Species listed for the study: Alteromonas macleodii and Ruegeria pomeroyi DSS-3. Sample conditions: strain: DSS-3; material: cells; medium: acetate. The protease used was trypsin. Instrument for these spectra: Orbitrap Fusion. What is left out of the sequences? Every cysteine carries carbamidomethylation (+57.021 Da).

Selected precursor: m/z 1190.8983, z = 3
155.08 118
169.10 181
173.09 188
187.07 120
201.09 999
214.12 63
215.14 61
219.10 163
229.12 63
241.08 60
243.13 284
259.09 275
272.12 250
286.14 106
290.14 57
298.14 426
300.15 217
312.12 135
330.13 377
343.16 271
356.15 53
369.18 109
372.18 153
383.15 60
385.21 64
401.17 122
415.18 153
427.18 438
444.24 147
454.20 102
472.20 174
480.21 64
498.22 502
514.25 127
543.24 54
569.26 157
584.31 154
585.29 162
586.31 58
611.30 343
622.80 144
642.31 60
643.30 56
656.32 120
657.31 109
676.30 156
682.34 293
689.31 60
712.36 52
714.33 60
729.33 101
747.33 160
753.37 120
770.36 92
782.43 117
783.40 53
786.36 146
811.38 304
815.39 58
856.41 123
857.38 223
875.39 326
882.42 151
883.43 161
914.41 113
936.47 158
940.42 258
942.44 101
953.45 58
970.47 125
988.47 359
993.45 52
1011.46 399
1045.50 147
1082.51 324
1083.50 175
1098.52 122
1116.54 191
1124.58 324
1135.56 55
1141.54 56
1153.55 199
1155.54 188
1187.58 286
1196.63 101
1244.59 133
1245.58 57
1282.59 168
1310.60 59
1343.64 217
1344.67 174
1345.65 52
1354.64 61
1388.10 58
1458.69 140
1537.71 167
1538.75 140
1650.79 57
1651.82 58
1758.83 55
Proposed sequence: AALDGM[Oxidation]TAQLGAAGVDLGELEEAPAEEALAEEAAAEA - probable, 90%
Modifications: oxidation on M6 | Chemical formula: C149H240N38O61S | Mass error: +4.6 ppm | Cleavages seen: 12 of 36 | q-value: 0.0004 | Protein match: Small ribosomal subunit protein uS2 (rpsB, Q5LRZ4) | Position in protein: 221-257 | Species: Ruegeria pomeroyi | Neutral mass: 3569.673 Da
Fragment matches: y2 219.10, y3 290.14, b7 676.30, b8 747.33, b9 875.39, b10 988.47, b11 1045.50, b12 1116.54, b13 1187.58, b14 1244.59, b15 1343.64, b16 1458.69, y2-H2O 201.09, y3-H2O 272.12, y4-H2O 343.16, y6-H2O 543.24, y9-H2O 856.41, b8-H2O 729.33, b9-H2O 857.38, b10-H2O 970.47, b12-H2O 1098.52, internal AAA 214.12, internal LDG 286.14, internal EAP 298.14, internal ALD 300.15, internal EEA-H2O 312.12, internal EEA 330.13, internal EAPA 369.18, internal ELE 372.18, internal GVDL 385.21, internal AEEA 401.17, internal DLGE 415.18, internal EEAP 427.18, internal PAEEA 498.22, internal PAEEAL 611.30